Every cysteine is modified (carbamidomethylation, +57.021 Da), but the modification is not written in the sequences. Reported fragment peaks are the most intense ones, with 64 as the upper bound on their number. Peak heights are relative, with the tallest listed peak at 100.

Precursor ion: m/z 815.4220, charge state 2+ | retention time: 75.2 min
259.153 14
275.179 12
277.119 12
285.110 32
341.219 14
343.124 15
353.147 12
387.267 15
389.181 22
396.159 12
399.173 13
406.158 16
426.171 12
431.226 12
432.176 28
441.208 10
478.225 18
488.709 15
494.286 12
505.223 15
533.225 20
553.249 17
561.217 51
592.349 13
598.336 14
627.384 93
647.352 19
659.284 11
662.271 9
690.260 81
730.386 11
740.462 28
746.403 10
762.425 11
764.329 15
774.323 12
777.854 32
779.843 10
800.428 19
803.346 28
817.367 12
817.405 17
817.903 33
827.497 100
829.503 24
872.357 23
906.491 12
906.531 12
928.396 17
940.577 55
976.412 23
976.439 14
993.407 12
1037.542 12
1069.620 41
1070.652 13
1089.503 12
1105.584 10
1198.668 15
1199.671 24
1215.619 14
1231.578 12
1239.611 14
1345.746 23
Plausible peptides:
#1 (+26.02)-EEFEEISIPILER, probability 90%
Modified residues: an acetaldehyde adduct on the N-terminus | Calculated mass: 1628.8298 Da | Precursor error: -0.2 ppm | Intensity explained: 48% | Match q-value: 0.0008 | Observed mass: 1628.829 Da | Residues whose order the peaks leave open: E1-E2, P9-R13
Fragment annotation: 827.50 -> y7, 627.38 -> y5, 690.26 -> b5, 940.58 -> y8, 561.22 -> b4, 1069.62 -> y9, 285.11 -> b2, 432.18 -> b3, 740.46 -> y6, 803.35 -> b6, 1345.75 -> y11, 872.36 -> b7-H2O, 533.23 -> a4, 406.16 -> int. EFE, 1198.67 -> y10, 277.12 -> int. EF

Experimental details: Biological source: Arabidopsis thaliana. Protease for the digest: trypsin. Mass spectrometer used: maXis.